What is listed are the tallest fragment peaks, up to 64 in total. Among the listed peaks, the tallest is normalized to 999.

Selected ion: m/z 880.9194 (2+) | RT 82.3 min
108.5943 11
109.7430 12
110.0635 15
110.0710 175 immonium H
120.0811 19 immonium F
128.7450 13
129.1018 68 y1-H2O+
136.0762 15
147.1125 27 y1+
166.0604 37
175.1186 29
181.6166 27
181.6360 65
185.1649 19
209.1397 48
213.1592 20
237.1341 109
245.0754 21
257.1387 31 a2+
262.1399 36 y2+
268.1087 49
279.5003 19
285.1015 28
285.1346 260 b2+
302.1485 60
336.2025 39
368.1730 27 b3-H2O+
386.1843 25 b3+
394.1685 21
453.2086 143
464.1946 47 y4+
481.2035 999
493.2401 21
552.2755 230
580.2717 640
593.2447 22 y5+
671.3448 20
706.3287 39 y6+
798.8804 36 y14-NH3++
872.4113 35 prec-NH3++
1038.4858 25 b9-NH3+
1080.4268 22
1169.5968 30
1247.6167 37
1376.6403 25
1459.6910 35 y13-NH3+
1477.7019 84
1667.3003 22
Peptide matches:
#1 FHTEALNELLESDDK (99%)
Precursor mass error: -1.3 ppm; Matched intensity: 24%; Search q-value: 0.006; Neutral mass: 1759.824 Da

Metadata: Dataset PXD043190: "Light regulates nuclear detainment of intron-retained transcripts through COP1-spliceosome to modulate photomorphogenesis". The sample originates from Arabidopsis thaliana. Recorded for this sample: genotype: DCS3 overexpression (HA tag); treatment: immunoprecipitation bait DCS3 (HA tag). Protein cleavage by trypsin. How were the spectra acquired? On Orbitrap Fusion, using HCD.